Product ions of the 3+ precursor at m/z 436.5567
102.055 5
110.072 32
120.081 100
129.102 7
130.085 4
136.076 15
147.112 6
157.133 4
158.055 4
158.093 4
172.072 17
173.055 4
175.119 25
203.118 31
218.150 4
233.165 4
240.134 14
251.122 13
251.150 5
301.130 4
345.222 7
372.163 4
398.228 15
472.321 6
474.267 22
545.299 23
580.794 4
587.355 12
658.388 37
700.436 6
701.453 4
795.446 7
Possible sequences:
1. FMAYHLAELGR | 0.99
PTMs: none
Error: -0.7 ppm
Share of listed intensity explained: 71%
Bonds covered: 7 of 10
Precursor neutral mass: 1306.648 Da
Residues the ladder does not order: M2-Y4, L9-G10
Labelled peaks:
175.12 → y1
345.22 → y3
474.27 → y4
545.30 → y5
658.39 → y6
795.45 → y7
398.23 → y7^2
580.79 → y10^2
158.09 → y1-NH3
251.12 → a2
251.15 → internal-HL
301.13 → internal-YH
102.06 → imm(E)
110.07 → imm(H)
120.08 → imm(F)
136.08 → imm(Y)

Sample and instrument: The peptides come from proteins digested with trypsin. Spectra were acquired on Q Exactive.